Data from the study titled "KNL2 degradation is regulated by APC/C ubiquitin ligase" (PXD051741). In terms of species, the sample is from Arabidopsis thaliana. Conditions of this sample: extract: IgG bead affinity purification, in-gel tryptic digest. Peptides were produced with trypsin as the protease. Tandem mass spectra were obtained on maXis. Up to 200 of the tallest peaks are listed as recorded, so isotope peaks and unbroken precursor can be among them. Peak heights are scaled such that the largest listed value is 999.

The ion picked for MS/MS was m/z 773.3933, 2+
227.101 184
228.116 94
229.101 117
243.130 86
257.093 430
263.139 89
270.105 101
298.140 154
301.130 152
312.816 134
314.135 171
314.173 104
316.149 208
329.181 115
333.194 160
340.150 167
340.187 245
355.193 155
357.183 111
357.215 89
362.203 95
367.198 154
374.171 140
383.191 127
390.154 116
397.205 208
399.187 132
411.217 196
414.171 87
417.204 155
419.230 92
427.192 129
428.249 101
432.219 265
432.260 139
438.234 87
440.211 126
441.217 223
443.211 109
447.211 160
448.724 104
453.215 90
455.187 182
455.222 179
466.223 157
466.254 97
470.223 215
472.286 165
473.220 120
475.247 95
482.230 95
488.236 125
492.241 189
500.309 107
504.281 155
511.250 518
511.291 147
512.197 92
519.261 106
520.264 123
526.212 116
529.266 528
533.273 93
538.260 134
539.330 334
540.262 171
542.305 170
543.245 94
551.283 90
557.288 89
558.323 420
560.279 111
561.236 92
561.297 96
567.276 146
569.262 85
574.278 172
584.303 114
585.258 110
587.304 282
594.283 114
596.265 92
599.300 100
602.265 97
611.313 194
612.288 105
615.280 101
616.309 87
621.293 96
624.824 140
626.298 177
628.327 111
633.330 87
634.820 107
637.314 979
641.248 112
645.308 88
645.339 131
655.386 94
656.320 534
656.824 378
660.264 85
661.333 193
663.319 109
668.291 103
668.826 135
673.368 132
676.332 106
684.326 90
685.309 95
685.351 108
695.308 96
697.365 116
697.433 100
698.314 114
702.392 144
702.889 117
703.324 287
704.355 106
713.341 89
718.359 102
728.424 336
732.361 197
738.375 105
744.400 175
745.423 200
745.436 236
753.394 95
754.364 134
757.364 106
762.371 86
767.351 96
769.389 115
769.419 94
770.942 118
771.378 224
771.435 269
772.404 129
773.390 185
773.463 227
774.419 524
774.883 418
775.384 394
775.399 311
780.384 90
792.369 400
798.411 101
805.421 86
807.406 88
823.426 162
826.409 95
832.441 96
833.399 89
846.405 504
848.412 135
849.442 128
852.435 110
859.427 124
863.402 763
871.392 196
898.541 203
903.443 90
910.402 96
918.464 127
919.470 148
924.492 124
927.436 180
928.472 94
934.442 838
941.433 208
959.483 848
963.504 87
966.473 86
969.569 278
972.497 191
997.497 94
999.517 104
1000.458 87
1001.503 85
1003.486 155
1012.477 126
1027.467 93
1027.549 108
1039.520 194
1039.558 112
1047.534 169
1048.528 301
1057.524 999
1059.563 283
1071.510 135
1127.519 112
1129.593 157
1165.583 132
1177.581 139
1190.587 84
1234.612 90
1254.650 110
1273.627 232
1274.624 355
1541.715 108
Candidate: DSLTAVLNATQAADR
Assignment confidence: good
Molecular formula: C63H108N20O25 | Precursor error: -4.8 ppm | Explained intensity: 11% | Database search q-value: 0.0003
Annotation: 298.140 b3-H2O, 316.149 b3, 399.187 b4-H2O, 417.204 b4, 432.219 y4, 470.223 b5-H2O, 488.236 b5, 543.245 y5-NH3, 560.279 y5, 587.304 b6, 661.333 y6, 732.361 y7, 773.390 prec^2+, 846.405 y8, 959.483 y9, 1129.593 y11
Probably mixed in: WSPELAAAC(+57.02)EVWK, 2+, precursor 773.87. Ions: 333.194 y2, 432.260 y3, 792.369 y6, 826.409 b8, 863.402 y7, 934.442 y8, 1047.534 y9, 1273.627 y11